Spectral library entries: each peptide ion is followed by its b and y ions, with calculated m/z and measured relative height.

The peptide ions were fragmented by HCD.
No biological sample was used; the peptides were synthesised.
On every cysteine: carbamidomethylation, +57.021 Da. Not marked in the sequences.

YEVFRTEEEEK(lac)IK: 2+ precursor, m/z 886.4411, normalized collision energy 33
147.113 = 68 "y1" | 260.197 = 74 "y2" | 293.113 = 21 "b2" |
460.313 = 24 "y3" | 589.356 = 23 "y4" | 690.854 = 9 "y10²⁺" |
740.388 = 11 "y11²⁺" | 925.441 = 16 "b7" | 1054.484 = 12 "b8" |
1183.527 = 34 "b9" | 1312.569 = 100 "b10" | 1512.685 = 70 "b11" |
1625.769 = 22 "b12"

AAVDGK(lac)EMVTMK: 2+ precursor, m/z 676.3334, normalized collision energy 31
143.081 = 100 "b2" | 147.113 = 54 "y1" | 242.150 = 25 "b3" |
278.153 = 21 "y2" | 357.177 = 29 "b4" | 379.201 = 64 "y3" |
469.738 = 2 "y7²⁺" | 478.269 = 25 "y4" | 498.249 = 17 "y8²⁺" |
605.296 = 5 "y10²⁺" | 609.310 = 38 "y5" | 614.314 = 10 "b6" |
640.815 = 2 "y11²⁺" | 738.352 = 39 "y6" | 743.357 = 1 "b7" |
938.469 = 20 "y7" | 995.490 = 47 "y8" | 1110.517 = 96 "y9" |
1209.585 = 8 "y10" | 1280.622 = 1 "y11"

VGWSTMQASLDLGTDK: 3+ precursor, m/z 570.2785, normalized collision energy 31
147.113 = 100 "y1" | 157.097 = 52 "b2" | 262.140 = 65 "y2" |
343.176 = 44 "b3" | 363.187 = 5 "y3" | 420.209 = 21 "y4" |
430.208 = 38 "b4" | 531.256 = 25 "b5" | 533.293 = 25 "y5" |
648.320 = 54 "y6" | 662.297 = 22 "b6" | 761.404 = 35 "y7" |
790.355 = 10 "b7" | 848.436 = 53 "y8" | 919.473 = 24 "y9" |
1047.532 = 3 "y10"

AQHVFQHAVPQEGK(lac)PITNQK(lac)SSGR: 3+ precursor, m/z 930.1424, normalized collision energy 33
175.119 = 4 "y1" | 200.103 = 2 "b2" | 232.140 = 2 "y2" |
337.162 = 11 "b3" | 406.204 = 6 "y4" | 424.712 = 5 "b7²⁺" |
424.715 = 5 "y7²⁺" | 436.230 = 8 "b4" | 460.230 = 8 "b8²⁺" |
509.764 = 4 "b9²⁺" | 580.307 = 10 "y10²⁺" | 583.299 = 9 "b5" |
606.321 = 5 "y5" | 680.365 = 2 "y11²⁺" | 711.357 = 8 "b6" |
734.379 = 3 "y6" | 848.416 = 17 "b7" | 848.422 = 17 "y7" |
885.953 = 12 "y15²⁺" | 919.453 = 23 "b8" | 949.470 = 30 "y8" |
1018.522 = 50 "b9" | 1062.554 = 7 "y9" | 1159.607 = 100 "y10" |
1359.723 = 4 "y11" | 1416.744 = 12 "y12" | 1545.787 = 6 "y13" |
1629.813 = 3 "b14" | 1770.898 = 6 "y15"

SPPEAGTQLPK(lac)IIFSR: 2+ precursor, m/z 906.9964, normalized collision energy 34
175.119 = 56 "y1" | 185.092 = 41 "b2" | 262.151 = 10 "y2" |
282.145 = 10 "b3" | 409.219 = 16 "y3" | 411.187 = 11 "b4" |
482.225 = 7 "b5" | 522.303 = 28 "y4" | 768.352 = 6 "b8" |
835.504 = 6 "y6" | 863.480 = 21 "y15²⁺" | 932.556 = 100 "y7" |
1045.641 = 35 "y8" | 1173.699 = 19 "y9" | 1274.747 = 24 "y10" |
1331.768 = 66 "y11" | 1402.805 = 42 "y12" | 1531.848 = 18 "y13" |
1628.901 = 92 "y14"

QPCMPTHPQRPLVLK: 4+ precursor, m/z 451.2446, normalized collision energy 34
147.113 = 54 "y1" | 226.119 = 6 "b2" | 260.197 = 30 "y2" |
317.543 = 8 "y8³⁺" | 359.265 = 5 "y3" | 363.229 = 16 "y9³⁺" |
396.912 = 5 "y10³⁺" | 427.285 = 6 "y7²⁺" | 429.263 = 21 "y11³⁺" |
475.811 = 93 "y8²⁺" | 544.340 = 32 "y9²⁺" | 569.402 = 10 "y5" |
594.864 = 14 "y10²⁺" | 643.391 = 42 "y11²⁺" | 853.562 = 12 "y7" |
950.615 = 100 "y8" | 1087.673 = 5 "y9"

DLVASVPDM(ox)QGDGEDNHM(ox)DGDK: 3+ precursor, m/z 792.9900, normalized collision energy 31
147.113 = 8 "y1" | 229.118 = 100 "b2" | 319.161 = 20 "y3" |
328.187 = 54 "b3" | 399.224 = 16 "b4" | 434.188 = 12 "y4" |
474.180 = 2 "y8²⁺" | 486.256 = 8 "b5" | 581.224 = 8 "y5" |
585.324 = 2 "b6" | 653.236 = 5 "y12²⁺" | 717.265 = 3 "y13²⁺" |
718.282 = 4 "y6" | 790.783 = 7 "y14²⁺" | 832.325 = 6 "y7" |
848.297 = 5 "y15²⁺" | 896.823 = 87 "y16²⁺" | 946.357 = 10 "y17²⁺" |
947.352 = 6 "y8" | 989.873 = 2 "y18²⁺" | 1025.392 = 17 "y19²⁺" |
1129.519 = 1 "b11" | 1133.416 = 8 "y10" | 1248.443 = 4 "y11" |
1305.465 = 11 "y12" | 1433.523 = 1 "y13" | 1695.586 = 1 "y15" |
1792.638 = 1 "y16"